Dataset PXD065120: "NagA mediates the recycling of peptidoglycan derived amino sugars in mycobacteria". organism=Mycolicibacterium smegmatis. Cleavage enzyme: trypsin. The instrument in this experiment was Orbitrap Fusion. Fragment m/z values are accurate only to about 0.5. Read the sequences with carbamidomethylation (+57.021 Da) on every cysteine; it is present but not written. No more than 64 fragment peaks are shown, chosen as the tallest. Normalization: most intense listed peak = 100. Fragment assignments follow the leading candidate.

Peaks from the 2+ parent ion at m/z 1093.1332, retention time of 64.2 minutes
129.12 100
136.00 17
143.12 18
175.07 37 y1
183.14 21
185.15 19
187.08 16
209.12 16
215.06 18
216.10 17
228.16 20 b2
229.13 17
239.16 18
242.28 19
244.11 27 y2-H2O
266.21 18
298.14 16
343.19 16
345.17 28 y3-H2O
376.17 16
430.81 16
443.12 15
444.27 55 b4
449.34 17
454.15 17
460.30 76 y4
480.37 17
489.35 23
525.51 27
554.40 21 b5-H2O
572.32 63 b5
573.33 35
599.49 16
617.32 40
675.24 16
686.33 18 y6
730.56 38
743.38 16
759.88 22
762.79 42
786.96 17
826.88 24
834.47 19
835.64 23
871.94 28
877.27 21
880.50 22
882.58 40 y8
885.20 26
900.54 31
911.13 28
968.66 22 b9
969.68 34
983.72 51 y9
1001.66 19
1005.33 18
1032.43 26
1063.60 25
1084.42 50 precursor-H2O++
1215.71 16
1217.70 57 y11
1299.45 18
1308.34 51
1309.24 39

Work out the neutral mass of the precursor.
The m/z less the proton mass (1.00728), all multiplied by 2, is 2184.252 Da.

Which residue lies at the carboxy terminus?
R (arginine).

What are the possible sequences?
KVTDKPVTVSFTPVLIPTSR
Confidence: 99%

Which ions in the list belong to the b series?
b2, b4, b5 and b9.

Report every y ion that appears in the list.
y1, y4, y6, y8, y9 and y11.